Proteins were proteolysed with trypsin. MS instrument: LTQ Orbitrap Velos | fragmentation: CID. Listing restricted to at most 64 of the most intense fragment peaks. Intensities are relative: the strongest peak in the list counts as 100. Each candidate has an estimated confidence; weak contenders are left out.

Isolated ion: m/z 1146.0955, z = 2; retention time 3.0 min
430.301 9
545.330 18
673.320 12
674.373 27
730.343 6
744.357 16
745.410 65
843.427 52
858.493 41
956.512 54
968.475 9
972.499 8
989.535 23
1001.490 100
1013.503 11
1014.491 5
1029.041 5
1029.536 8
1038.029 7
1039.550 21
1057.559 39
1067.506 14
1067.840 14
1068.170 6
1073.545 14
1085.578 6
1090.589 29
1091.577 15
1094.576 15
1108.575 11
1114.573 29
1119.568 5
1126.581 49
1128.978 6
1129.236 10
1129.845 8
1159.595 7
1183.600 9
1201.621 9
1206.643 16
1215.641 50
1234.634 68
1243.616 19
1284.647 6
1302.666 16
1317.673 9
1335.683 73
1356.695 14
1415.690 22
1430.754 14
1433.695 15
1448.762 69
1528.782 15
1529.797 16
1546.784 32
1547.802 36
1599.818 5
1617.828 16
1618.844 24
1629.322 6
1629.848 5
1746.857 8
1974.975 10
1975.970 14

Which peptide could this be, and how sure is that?
AMLEDIAVLTSGTMIAEDLGLK
Confidence: almost certain

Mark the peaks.
430.301 y_4, 545.330 y_5, 674.373 y_6, 745.410 y_7, 858.493 y_8, 989.535 y_9, 1090.589 y_10, 1234.634 y_12, 1335.683 y_13, 1448.762 y_14, 673.320 b_6, 744.357 b_7, 843.427 b_8, 956.512 b_9, 1057.559 b_10, 1201.621 b_12, 1302.666 b_13, 1433.695 b_14, 1546.784 b_15, 1617.828 b_16, 1746.857 b_17, 1974.975 b_19, 972.499 y_9-NH3, 1073.545 y_10-NH3, 1317.673 y_13-H2O, 1430.754 y_14-H2O, 1039.550 b_10-H2O, 1126.581 b_11-H2O, 1183.600 b_12-H2O, 1284.647 b_13-H2O, 1415.690 b_14-H2O, 1528.782 b_15-H2O, 1599.818 b_16-H2O, 1529.797 b_15-H2O iso1, 1618.844 b_16 iso1, 1975.970 b_19 iso1

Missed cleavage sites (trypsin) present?
The peptide contains none.

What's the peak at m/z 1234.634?
What appears at m/z 1234.634 is y_12, namely the last 12 residues (SGTMIAEDLGLK), charge 1+.

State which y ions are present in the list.
y4, y5, y6, y7, y8, y9, y10, y12, y13 and y14.